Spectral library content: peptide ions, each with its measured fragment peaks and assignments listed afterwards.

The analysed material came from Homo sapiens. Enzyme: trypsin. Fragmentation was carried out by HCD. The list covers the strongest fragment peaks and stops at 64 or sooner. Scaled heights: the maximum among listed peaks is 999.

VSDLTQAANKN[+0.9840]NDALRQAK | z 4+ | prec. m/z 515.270
101.071 113 imm Q
102.055 314
119.081 131
122.081 236
129.102 391 y1-H2O
130.086 96 y1-NH3
147.113 133 y1
157.061 107
159.113 492 a2
175.071 93 SD-CO internal
175.119 116
187.108 308 b2
201.087 192
201.123 599 y2-NH3
203.066 196 SD internal
211.002 117
215.139 112 LT internal
226.119 93
229.118 215 DL internal
230.113 219 TQ internal
284.124 105 b3-H2O
316.150 183 SDL internal
343.718 170 y6++
399.188 138
402.246 158
417.198 160 SDLT internal
443.206 105
458.255 127 y8++
489.278 599
502.313 96 y4
509.265 159
548.620 309 y15+++
556.283 154
560.315 999
579.817 112 y10++
580.319 145 y10++ 13C
586.315 230 y16+++
624.657 244 y17+++
636.837 208 y11++
647.665 107
647.996 168
653.667 464 y18+++
659.384 406
672.355 485 y12++
685.327 398
686.432 174 y6
699.360 187 y13-NH3++
707.873 963 y13++
754.876 103
756.365 365
762.900 164 y14-H2O++
763.392 496 y14-NH3++
771.904 534 y14++
788.426 164
813.918 176 y15-NH3++
822.427 830 y15++
857.403 97
859.464 105
878.973 113 y16++
879.468 138 y16++ 13C
885.406 794
915.501 165 y8
984.483 105
1030.526 173 y9
ID confidence: near certain, 98%

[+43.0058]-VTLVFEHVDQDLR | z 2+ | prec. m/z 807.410
183.113 100
185.164 162 LV-CO internal
201.123 161
212.103 160
213.159 105 LV internal
215.139 134 TL internal
226.119 229 b2-H2O
228.134 94
235.143 318
244.129 368 b2
244.165 162
263.139 464
283.143 221
288.202 842 y2
296.197 102
311.138 364
339.202 504 b3-H2O
357.212 551 b3
362.207 194
424.222 140
441.724 122 y7++
456.281 302 b4
491.243 217
531.289 228 y4
579.779 178 y9++
604.331 100
629.317 150 y10++
646.316 169 y5
675.868 97
736.382 195 y12++
745.383 237 y6
774.435 211
785.919 165
786.416 196
798.907 98 prec-NH3++
869.454 96 b7
882.437 518 y7
887.519 100
888.521 107
961.515 137
966.084 261
966.587 381
1011.481 410 y8
1032.546 96
1050.571 101
1051.571 131
1083.530 135
1088.580 104
1089.577 357
1092.679 101
1094.500 115
1137.606 154
1138.616 329
1158.552 999 y9
1188.650 97
1189.642 207
1250.692 110
1251.701 278
1257.620 455 y10
1326.623 190 b11
1349.769 102
1350.754 200
1370.707 141 y11
1371.683 92
ID confidence: very likely, 90%

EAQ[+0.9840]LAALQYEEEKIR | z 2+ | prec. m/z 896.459
129.102 107
155.081 82
173.092 97 a2
175.119 198 y1
183.076 237 b2-H2O
187.143 76
201.086 322 b2
243.133 125 Q[+0.9840]L internal
256.164 91 LAA internal
272.124 145
288.202 111 y2
311.135 146
312.118 254 b3-H2O
314.169 214 AQ[+0.9840]L internal
329.146 195
330.128 648 b3
356.145 90
367.196 79
379.197 80
385.207 194 AQ[+0.9840]LA internal
397.206 98
401.165 85
416.298 179 y3
425.200 236 b4-H2O
443.212 220 b4
447.253 82
454.193 80
456.245 92
469.227 127
472.203 99
486.257 99 a5
496.240 328 b5-H2O
514.250 310 b5
540.265 76
545.342 200 y4
557.291 88 a6
567.276 185 b6-H2O
584.305 99
585.288 451 b6
604.318 88 y9++
639.836 134 y10++
650.339 121
674.382 225 y5
675.359 270 y11++
698.376 149 b7
731.896 220 y12++
777.389 197
787.908 79 y13-NH3++
796.419 169 y13++
803.426 374 y6
887.454 368 prec-H2O++
966.487 891 y7
1003.529 106
1004.515 112
1076.538 205 y8-H2O
1077.526 282 y8-NH3
1094.547 921 y8
1191.611 92
1192.645 131
1207.631 815 y9
1278.667 999 y10
1349.701 631 y11
1462.807 111
1463.775 172
ID confidence: near certain, 99%

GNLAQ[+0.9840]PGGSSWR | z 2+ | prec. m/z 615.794
127.050 19
143.118 12
155.045 31 b2-NH3
157.133 14 LA-CO internal
171.112 15
172.071 220 b2
175.119 31 y1
185.128 40 LA internal
201.087 21 AQ[+0.9840] internal
228.134 13 NL internal
240.133 27
243.109 14
254.150 13
257.160 47 a3
268.129 20 b3-NH3
283.103 21
285.155 195 b3
297.119 13
301.114 21
311.171 72
314.171 22 LAQ[+0.9840] internal
327.129 19
328.197 19 a4
339.166 55 b4-NH3
351.166 18
356.192 63 b4
368.193 16
369.175 19
372.150 18
373.682 63 y7++
377.181 13
412.750 14
422.200 24
440.211 33
448.229 13 y3
450.198 14
457.240 36 a5
468.209 33 b5-NH3
472.289 26
485.233 42 b5
535.261 15 y4
592.284 19 y5
649.306 47 y6
672.402 30
678.385 13
683.427 27
686.322 14
728.344 20 y7-H2O
729.333 35 y7-NH3
730.321 12
746.357 999 y7
842.507 230
857.389 29 y8-H2O
875.399 208 y8
928.422 14 y9-H2O
946.435 180 y9
1010.570 25
1059.523 19 y10
ID confidence: near certain, 99%